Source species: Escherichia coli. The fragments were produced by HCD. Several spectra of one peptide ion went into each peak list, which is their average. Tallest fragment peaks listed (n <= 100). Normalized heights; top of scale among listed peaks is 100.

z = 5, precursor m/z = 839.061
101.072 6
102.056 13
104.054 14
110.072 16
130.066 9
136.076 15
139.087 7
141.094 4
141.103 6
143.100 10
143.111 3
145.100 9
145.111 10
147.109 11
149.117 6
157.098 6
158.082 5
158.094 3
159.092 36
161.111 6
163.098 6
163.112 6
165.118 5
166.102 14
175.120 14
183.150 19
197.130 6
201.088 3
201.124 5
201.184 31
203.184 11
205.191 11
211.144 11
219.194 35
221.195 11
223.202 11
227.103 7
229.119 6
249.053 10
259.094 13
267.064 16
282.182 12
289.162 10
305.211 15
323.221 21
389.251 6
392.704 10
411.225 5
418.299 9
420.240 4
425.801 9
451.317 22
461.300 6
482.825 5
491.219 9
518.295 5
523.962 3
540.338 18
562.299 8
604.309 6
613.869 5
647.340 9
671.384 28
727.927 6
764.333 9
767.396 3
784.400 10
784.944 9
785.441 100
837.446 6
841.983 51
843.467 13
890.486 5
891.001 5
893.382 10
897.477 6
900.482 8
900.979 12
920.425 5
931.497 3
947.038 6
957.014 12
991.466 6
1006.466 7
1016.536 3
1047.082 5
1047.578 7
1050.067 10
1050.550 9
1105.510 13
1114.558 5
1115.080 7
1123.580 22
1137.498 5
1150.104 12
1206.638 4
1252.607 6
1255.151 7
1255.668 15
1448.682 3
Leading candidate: (+304.21)-LK(+304.21)NDFDLDLPIAEWLDK(+304.21)EPELHEETLR
Est. probability: 0.99
Protein: Protein translocase subunit SecA (secA, P10408) | Order taken from the database: D16-K17, P19-E20, T25-L26
Matched peaks:
102.056 → immonium E
110.072 → immonium H
158.094 → y1-NH3
159.092 → immonium W
175.120 → y1
183.150 → internal LP-CO
201.088 → internal AE
201.124 → internal DL-CO
211.144 → internal LP
227.103 → internal EP
229.119 → internal DL
259.094 → internal EE
282.182 → internal PIA
305.211 → intact tag
389.251 → y3
392.704 → y6(2+)
411.225 → internal PIAE
418.299 → b1
425.801 → b2(2+)
482.825 → b3(2+)
491.219 → internal DFDL
518.295 → y4
540.338 → b4(2+)
562.299 → y9(2+)
613.869 → b5(2+)
647.340 → y5
671.384 → b6(2+)
727.927 → b7(2+)
784.400 → y6
785.441 → b8(2+)
841.983 → b9(2+)
890.486 → b10(2+)
891.001 → b10(2+)+i
897.477 → y7
900.482 → y12(2+)
900.979 → y12(2+)+i
947.038 → b11(2+)
957.014 → y13(2+)
1047.082 → b13(2+)
1047.578 → b13(2+)+i
1050.067 → y14(2+)
1114.558 → y15(2+)
1123.580 → y9
1150.104 → y16(2+)
1206.638 → y17(2+)
1252.607 → y10
1255.151 → y18(2+)
1255.668 → y18(2+)+i